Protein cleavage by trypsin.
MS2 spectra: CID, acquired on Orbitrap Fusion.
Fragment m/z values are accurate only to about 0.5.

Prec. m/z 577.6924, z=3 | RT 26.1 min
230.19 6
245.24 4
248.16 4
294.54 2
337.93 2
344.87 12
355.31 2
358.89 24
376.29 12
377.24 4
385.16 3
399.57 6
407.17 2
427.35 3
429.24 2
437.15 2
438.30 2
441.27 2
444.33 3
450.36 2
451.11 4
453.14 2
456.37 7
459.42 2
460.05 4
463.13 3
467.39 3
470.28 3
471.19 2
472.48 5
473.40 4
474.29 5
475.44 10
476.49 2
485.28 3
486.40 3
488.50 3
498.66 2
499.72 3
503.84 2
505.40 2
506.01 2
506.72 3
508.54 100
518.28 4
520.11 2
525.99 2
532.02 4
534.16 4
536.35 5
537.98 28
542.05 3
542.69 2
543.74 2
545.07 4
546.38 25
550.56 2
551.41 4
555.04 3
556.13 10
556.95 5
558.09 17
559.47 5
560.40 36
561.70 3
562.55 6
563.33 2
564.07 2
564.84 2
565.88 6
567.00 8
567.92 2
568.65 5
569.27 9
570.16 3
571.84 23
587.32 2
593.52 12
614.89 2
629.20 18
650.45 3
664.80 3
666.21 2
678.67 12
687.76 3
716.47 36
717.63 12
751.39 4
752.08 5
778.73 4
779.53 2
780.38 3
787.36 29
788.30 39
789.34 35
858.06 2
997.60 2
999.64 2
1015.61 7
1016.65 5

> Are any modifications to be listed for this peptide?
Yes, the peptide has a TMT 6/10/11-plex tag on the N-terminus, a TMT 6/10/11-plex tag on K1, acetylation on K6 and a TMT 6/10/11-plex tag on K9.

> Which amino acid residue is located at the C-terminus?
Lysine, i.e. K.

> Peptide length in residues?
9 residues long.

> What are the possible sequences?
(+229.16)-K(+229.16)EPSDK(+42.01)AVK(+229.16)
Conf.: 0.99

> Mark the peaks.
358.89: y4++ or b2++ | 376.29: y1 | 377.24: y1 iso1 | 475.44: y2 | 476.49: y2 iso1 | 508.54: y7++ or b5++ | 546.38: y3 | 559.47: a1 | 571.84: precursor-H2O+++ | 593.52: b6++ | 629.20: b7++ | 678.67: b8++ | 716.47: y4 or b2

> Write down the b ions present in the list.
b6, b7 and b8.

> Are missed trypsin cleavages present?
n = 1; after K1.